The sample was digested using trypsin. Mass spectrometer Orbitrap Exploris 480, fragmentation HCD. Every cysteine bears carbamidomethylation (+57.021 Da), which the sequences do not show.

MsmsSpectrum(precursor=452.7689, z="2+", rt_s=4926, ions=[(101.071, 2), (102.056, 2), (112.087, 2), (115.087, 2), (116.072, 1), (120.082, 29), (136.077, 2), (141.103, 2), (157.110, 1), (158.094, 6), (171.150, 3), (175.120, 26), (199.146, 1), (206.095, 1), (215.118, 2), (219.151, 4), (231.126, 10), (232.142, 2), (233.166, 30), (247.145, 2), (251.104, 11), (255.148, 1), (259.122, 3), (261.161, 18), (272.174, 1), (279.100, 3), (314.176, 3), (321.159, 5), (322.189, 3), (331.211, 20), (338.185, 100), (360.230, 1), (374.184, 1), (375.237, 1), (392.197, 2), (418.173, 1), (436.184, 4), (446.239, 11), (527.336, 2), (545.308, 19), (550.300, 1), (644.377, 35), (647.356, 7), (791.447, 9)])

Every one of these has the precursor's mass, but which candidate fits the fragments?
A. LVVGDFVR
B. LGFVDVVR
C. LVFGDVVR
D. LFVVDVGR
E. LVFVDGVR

LFVVDVGR, labeled D. Matched ions (b and y): 2 for A, 2 for B, 4 for C, 9 for D and 6 for E.

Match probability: 99%
Ions assigned: 644.377 y6, 233.166 a2, 120.082 immonium F, 175.120 y1, 331.211 y3, 545.308 y5, 261.161 b2, 446.239 y4, 791.447 y7, 158.094 y1-NH3, 219.151 internal FV-CO, 314.176 y6-NH3++, 171.150 internal VV-CO, 112.087 immonium R-NH3, 215.118 y2-NH3, 247.145 internal FV, 232.142 y2, 199.146 internal VV, 360.230 b3, 157.110 y1-H2O